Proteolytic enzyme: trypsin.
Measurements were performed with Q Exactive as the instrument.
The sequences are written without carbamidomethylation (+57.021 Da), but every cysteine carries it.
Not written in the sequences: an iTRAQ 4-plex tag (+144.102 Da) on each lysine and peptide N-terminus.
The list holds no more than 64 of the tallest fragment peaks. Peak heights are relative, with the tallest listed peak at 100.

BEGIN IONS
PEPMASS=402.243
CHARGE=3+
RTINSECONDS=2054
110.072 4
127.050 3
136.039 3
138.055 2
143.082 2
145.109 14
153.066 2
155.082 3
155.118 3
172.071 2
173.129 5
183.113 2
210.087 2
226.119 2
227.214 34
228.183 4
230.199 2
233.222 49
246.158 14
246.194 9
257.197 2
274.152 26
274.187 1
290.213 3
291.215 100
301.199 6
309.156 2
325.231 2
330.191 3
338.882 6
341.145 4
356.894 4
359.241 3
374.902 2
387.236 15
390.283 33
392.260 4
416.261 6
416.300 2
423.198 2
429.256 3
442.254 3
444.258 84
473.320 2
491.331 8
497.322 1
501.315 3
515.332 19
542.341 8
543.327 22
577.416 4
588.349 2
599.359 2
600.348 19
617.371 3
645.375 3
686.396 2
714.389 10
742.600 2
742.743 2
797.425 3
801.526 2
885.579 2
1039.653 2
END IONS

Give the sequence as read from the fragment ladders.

Precursor: m/z 402.243; charge: 3+; neutral mass: 1203.707 Da.

y series, C-terminal end first, starting from the mass of water plus a proton (19.018):
y1 291.215: +272.197 = K(+144.10)
y2 390.283: +99.068 = V
y3 491.331: +101.048 = T
MH+ minus the last y ion: 713.38 = residues left unassigned

b series read N-terminus first; origin at a proton (1.007):
b1 274.152: +273.145 = E with the terminal +144.10
b2 387.236: +113.084 = L/I
b3 444.258: +57.022 = G
b4 543.327: +99.069 = V
b5 600.348: +57.021 = G
b6 714.389: +114.041 = N
Remainder from the last b ion to MH+ minus water: 472.31 = residues left unassigned

The peptide that matches is ELGVGNTVK, with a calculated mass of 1203.707 Da. Telling L from I takes more than these masses.

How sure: confident
Annotated peaks: y1 (291.215); b3 (444.258); y2 (390.283); b1 (274.152); b4 (543.327); a4 (515.332); b5 (600.348); b2 (387.236); a1 (246.158); intact tag (145.109); b6 (714.389); y3 (491.331); a3 (416.261); a2 (359.241); b7-18 (797.425); y5-17 (645.375); int(GN) (172.071); y3-18 (473.320); y4-17 (588.349); a6 (686.396); y1-17 (274.187)